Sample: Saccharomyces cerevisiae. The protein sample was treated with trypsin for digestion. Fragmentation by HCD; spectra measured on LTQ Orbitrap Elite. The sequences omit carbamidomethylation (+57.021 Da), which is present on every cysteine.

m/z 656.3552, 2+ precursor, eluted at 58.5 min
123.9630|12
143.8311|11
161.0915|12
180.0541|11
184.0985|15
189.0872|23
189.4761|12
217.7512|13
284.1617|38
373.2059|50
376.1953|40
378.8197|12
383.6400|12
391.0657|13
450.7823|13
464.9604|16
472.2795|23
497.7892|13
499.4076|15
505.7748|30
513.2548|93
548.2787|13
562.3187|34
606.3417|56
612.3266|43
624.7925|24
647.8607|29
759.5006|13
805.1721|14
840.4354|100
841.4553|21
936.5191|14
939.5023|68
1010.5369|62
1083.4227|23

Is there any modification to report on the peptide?
Yes: succinylation on K6.

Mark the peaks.
376.1953 is y(4) | 513.2548 is y(5) +H | 612.3266 is y(6) +V | 840.4354 is y(7) +K[Succinyl] | 939.5023 is y(8) +V | 1010.5369 is y(9) +A | 505.7748 is y(9)++ | 562.3187 is y(10)++ +L | 189.0872 is b(2) +ST | 373.2059 is b(4) +LA | 472.2795 is b(5) +V | 936.5191 is b(8) +K[Succinyl]VH | 284.1617 is b(3)-H2O | 161.0915 is a(2)

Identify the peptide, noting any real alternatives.
STLAVK[Succinyl]VHGGSR
Match probability: 0.90
Alternative assignments: none close

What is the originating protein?
Cytochrome b-c1 complex subunit 2, mitochondrial (QCR2, P07257), residues 29 to 40.

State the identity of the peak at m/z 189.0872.
Assignment for m/z 189.0872: b(2), i.e. the first 2 residues (ST), charge 1+.

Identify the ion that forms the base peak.
Ion: y(7). m/z: 840.4354. Corresponds to the last 7 residues (KVHGGSR), charge 1+.

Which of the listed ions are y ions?
y4, y5, y6, y7, y8, y9 and y10.